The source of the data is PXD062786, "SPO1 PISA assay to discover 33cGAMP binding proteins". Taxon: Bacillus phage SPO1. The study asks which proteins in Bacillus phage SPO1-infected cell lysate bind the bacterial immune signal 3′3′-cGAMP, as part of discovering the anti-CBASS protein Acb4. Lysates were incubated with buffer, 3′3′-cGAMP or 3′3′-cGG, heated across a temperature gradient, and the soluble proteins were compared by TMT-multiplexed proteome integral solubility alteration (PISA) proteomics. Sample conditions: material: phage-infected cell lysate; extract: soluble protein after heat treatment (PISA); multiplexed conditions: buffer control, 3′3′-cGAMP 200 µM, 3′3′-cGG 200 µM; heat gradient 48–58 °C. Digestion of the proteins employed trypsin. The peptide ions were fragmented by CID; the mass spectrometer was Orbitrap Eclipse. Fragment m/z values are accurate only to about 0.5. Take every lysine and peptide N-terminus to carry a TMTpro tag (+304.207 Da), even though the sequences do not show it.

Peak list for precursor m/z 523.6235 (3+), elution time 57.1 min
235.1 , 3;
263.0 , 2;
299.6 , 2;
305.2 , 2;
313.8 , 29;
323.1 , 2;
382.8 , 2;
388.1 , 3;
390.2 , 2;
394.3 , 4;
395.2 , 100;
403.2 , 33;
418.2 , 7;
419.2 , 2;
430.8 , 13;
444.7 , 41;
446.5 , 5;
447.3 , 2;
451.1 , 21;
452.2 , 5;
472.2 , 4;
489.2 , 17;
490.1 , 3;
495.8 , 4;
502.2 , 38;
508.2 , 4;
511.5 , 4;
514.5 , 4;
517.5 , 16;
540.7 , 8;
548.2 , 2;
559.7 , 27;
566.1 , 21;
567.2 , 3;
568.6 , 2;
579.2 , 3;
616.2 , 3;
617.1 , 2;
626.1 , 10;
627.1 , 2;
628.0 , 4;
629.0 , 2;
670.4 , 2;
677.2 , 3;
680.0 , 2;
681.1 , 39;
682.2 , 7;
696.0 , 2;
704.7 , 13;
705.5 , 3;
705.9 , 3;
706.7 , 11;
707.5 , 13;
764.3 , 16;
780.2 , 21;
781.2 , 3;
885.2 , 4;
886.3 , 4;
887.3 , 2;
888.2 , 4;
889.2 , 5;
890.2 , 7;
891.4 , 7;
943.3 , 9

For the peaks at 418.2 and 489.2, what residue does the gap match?
The peaks are 71.0 apart, matching alanine (A) with residue mass 71.0.

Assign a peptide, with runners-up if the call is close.
LAHM(diox)VDDK, probability 0.90

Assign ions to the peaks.
451.1: y1 | 566.1: y2 | 681.1: y3 | 780.2: y4 | 943.3: y5 | 540.7: y6^2 | 418.2: b1 | 489.2: b2 | 626.1: b3 | 313.8: b3^2 | 395.2: b4^2 | 444.7: b5^2 | 502.2: b6^2 | 559.7: b7^2 | 517.5: precursor-H2O^3 | 419.2: b1 13C | 452.2: y1 13C | 490.1: b2 13C | 567.2: y2 13C | 627.1: b3 13C | 682.2: y3 13C | 781.2: y4 13C